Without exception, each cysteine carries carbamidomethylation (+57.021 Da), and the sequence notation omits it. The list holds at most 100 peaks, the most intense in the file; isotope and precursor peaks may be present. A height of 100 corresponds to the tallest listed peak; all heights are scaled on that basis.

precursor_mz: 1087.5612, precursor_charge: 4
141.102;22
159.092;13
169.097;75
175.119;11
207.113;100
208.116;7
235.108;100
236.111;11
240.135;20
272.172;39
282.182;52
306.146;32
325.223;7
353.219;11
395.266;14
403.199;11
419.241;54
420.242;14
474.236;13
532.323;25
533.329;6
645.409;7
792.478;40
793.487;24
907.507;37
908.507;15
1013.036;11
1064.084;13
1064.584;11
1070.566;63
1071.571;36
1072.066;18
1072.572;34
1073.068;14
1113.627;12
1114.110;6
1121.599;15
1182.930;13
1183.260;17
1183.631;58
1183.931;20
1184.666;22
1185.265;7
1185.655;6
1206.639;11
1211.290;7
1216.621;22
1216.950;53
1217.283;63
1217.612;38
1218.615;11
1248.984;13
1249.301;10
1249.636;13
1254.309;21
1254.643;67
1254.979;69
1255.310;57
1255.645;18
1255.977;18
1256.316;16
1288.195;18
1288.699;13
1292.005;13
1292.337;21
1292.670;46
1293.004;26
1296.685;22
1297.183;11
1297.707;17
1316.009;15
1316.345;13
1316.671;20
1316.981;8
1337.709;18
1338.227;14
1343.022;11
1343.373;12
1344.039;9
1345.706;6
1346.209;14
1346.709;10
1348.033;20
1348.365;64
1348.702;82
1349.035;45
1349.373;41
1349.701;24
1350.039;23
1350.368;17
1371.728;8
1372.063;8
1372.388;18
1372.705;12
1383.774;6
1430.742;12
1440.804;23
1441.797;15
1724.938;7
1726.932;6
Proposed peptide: no reliable match
Measured neutral mass: 4346.216 Da

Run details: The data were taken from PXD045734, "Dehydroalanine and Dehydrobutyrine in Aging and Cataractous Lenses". The sample under study is from Homo sapiens. Recorded for this sample: material: lens fiber cells; extract: urea-insoluble fraction; lens region: inner nucleus. Enzymatic digestion was performed using trypsin. MS instrument: Q Exactive | fragmentation: HCD.